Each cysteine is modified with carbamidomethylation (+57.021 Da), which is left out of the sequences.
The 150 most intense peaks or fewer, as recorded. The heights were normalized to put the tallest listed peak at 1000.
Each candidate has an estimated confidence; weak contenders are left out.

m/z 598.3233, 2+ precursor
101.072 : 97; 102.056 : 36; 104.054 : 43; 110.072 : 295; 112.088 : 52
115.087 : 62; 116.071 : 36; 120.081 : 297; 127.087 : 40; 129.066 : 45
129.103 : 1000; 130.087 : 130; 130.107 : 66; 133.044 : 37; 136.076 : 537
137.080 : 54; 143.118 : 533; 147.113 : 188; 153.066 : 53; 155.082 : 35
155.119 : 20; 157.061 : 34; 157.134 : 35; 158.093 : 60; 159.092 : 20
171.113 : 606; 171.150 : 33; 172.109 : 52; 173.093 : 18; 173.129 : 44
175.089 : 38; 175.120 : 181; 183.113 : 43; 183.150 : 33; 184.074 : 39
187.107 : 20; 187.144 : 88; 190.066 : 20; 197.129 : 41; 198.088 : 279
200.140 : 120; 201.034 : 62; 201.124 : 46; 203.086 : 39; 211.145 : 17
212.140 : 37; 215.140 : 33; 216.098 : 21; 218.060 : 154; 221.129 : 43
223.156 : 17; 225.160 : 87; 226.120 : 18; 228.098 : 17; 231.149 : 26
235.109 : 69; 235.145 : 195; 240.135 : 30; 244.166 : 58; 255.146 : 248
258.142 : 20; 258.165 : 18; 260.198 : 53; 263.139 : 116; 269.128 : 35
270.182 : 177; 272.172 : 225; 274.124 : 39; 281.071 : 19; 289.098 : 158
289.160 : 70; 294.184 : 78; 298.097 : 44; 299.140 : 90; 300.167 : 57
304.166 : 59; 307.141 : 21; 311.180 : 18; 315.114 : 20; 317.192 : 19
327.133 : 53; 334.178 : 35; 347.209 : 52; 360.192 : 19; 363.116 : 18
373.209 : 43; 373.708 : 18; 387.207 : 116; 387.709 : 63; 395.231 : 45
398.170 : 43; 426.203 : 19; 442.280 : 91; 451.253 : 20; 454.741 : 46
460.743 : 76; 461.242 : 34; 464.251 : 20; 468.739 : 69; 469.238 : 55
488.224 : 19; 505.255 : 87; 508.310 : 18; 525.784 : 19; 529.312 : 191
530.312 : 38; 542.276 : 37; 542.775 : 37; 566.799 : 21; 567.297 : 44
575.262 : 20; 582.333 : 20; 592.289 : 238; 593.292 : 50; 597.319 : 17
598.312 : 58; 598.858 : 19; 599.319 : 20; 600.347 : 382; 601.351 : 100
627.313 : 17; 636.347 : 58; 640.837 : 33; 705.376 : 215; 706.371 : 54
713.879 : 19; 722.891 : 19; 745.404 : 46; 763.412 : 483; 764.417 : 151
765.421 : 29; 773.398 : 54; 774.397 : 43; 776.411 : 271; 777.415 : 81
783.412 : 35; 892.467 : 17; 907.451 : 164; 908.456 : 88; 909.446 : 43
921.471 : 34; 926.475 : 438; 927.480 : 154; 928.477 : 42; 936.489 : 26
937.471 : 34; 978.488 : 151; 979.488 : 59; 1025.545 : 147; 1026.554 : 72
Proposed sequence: AVVYYASGIPR, 99%
Elemental formula: C56H86N14O15; Precursor mass error: -6.4 ppm; Source protein: Cytochrome b-c1 complex subunit 10, mitochondrial (NCU16844, V5IP95); Measured neutral mass: 1194.632 Da; Peptide ends: one end was not made by the enzyme; Order not fixed by the main ion series: A1-V2, G8-I9
Peak annotations:
m/z 171.113: b2
m/z 136.076: imm(Y)
m/z 143.118: a2
m/z 763.412: y7
m/z 926.475: y8
m/z 600.347: y6
m/z 198.088: internal-ASG-H2O
m/z 255.146: y2-NH3
m/z 272.172: y2
m/z 529.312: y5
m/z 175.120: y1
m/z 270.182: b3
m/z 927.480: y8 M+1
m/z 764.417: y7 M+1
m/z 1025.545: y9
m/z 601.351: y6 M+1
m/z 442.280: y4
m/z 1026.554: y9 M+1
m/z 158.093: y1-NH3
m/z 137.080: imm(Y) M+1
m/z 112.088: imm(R-NH3)
m/z 745.404: y7-H2O
m/z 454.741: y8-H2O²⁺
m/z 373.209: y7-H2O²⁺
m/z 909.446: y8-NH3
m/z 398.170: internal-YYA
m/z 928.477: y8 M+2
m/z 530.312: y5 M+1
m/z 765.421: y7 M+2
m/z 216.098: internal-ASG
m/z 582.333: y6-H2O
m/z 426.203: internal-VYY
m/z 373.708: y7-H2O²⁺ M+1

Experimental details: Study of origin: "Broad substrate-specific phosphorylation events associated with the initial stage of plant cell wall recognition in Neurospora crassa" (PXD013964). The sample is from Neurospora crassa. The sample: strain: FGSC 2489; genotype: wild type; medium: Vogel's salts, pre-grown on 2% sucrose; treatment: cellobiose; dose: 0.5%; time: 2 minute. Proteolytic enzyme: trypsin. Spectra from Q Exactive.